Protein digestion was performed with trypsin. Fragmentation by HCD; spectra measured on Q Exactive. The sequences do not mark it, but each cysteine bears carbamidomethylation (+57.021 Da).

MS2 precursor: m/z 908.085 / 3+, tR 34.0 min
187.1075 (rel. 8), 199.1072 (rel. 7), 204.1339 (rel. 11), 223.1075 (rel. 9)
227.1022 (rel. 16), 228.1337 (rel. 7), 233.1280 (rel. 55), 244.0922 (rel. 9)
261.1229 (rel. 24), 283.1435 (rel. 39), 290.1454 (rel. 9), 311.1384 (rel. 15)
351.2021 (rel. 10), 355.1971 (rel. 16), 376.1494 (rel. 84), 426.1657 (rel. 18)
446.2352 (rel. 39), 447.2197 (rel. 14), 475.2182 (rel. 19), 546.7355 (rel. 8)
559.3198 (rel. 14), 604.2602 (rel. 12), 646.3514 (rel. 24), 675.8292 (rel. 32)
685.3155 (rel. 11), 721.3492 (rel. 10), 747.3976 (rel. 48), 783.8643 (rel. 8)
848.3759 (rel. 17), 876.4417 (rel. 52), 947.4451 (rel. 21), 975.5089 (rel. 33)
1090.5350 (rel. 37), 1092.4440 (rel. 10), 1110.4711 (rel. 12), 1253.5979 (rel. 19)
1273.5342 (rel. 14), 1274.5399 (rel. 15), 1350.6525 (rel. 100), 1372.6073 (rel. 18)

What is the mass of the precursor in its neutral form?
A neutral mass of 2721.233 Da follows from (m/z − 1.00728) × 3.

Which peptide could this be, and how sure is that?
YFDPEKNESYVPYDVETSIGVDR, fairly high, 90%

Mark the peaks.
1350.6525 is y12 | 376.1494 is internal-PYD | 233.1280 is internal-PY-CO | 876.4417 is y8 | 747.3976 is y7 | 446.2352 is y4 | 283.1435 is a2 | 1090.5350 is y10 | 975.5089 is y9 | 675.8292 is y12++ | 646.3514 is y6 | 261.1229 is internal-PY | 1253.5979 is y11 | 475.2182 is internal-VPYD | 426.1657 is b3 | 1372.6073 is b11 | 355.1971 is internal-PEK | 227.1022 is internal-PE | 1274.5399 is b10 isotope | 311.1384 is b2 | 447.2197 is internal-SYVP | 559.3198 is y5 | 1273.5342 is b10 | 604.2602 is internal-PYDVE | 1110.4711 is b9 | 685.3155 is internal-PEKNES | 244.0922 is internal-NE | 290.1454 is y2 | 546.7355 is b9-H2O++ | 199.1072 is internal-PE-CO